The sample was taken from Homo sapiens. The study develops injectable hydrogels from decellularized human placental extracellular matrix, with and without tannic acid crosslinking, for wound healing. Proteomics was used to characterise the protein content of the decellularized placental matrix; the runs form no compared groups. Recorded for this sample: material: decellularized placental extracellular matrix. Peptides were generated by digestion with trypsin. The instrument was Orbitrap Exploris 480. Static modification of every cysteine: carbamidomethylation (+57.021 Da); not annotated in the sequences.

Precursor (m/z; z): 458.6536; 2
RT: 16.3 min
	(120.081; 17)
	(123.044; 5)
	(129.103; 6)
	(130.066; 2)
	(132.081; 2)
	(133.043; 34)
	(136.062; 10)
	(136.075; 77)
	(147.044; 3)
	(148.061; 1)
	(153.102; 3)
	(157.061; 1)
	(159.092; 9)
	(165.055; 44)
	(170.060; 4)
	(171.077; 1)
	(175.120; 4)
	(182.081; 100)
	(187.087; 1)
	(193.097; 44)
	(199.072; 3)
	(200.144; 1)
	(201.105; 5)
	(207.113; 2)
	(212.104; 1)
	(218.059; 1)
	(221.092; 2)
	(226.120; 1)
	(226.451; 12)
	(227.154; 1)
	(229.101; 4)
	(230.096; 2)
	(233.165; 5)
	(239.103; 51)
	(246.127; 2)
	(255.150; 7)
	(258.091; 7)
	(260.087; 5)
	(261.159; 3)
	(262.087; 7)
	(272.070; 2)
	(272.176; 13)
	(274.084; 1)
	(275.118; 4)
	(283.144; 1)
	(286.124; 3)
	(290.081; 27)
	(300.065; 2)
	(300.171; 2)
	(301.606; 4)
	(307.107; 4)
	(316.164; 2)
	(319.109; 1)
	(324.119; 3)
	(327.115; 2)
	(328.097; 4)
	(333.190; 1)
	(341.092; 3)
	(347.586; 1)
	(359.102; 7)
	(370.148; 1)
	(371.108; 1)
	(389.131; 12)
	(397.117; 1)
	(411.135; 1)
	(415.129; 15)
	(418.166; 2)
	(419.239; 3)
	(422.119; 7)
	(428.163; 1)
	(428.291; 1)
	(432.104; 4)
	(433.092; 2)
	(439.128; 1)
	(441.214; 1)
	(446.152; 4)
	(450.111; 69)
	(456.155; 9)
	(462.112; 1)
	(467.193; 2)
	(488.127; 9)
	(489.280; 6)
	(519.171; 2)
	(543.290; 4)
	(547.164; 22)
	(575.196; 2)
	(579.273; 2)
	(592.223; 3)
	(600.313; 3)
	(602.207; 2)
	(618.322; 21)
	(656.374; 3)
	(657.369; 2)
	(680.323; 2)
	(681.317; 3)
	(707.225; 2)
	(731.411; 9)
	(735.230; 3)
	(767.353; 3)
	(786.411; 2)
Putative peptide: CECPMGY (prob. 90%)
PTMs: only the fixed ones | Elemental formula: C36H53N9O13S3 | Monoisotopic mass: 915.2925 Da | Mass error: +0.2 ppm | Matched intensity: 54% | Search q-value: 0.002 | Cleavage: one end was not made by the enzyme
Peak annotations:
  133.043 a1
  136.075 immonium Y
  182.081 y1
  201.105 internal-PM-28
  221.092 y2-18
  229.101 internal-PM
  230.096 internal-CP-28
  239.103 y2
  258.091 internal-CP
  262.087 a2
  272.070 b2-18
  286.124 internal-PMG
  290.081 b2
  389.131 internal-CPM
  422.119 a3
  432.104 b3-18
  446.152 internal-CPMG
  450.111 b3
  467.193 y4
  519.171 a4
  547.164 b4
  735.230 b6